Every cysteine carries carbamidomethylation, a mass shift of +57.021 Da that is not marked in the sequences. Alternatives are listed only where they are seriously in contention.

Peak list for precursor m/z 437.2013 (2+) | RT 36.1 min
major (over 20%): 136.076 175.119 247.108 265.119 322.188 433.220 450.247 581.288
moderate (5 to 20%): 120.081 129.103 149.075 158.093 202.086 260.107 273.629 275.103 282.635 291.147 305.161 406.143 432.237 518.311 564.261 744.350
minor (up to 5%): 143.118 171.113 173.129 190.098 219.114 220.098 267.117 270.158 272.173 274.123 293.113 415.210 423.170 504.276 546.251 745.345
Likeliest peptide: Q(deam)YMQFR, 99%
Modifications: deamidation on Q1 | Protein: Cyclic nucleotide-gated channel alpha-3 (CNGA3, Q16281) | Location: 422-427 | Protein's organism: Homo sapiens | Precursor neutral mass: 872.388 Da
Ion assignments:
imm(F) 120.081
imm(Y) 136.076
y1-NH3+ 158.093
y1+ 175.119
int. MQ 260.107
a2+ 265.119
b2-H2O+ 275.103
y4-NH3++ 282.635
y4++ 291.147
b2+ 293.113
y2-NH3+ 305.161
y2+ 322.188
b3-H2O+ 406.143
int. YMQ 423.170
y3-H2O+ 432.237
y3-NH3+ 433.220
y3+ 450.247
y4-NH3+ 564.261
y4+ 581.288
y5+ 744.350

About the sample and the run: Organism of origin: Homo sapiens. Protein digestion was performed with trypsin. Precursors were fragmented using HCD.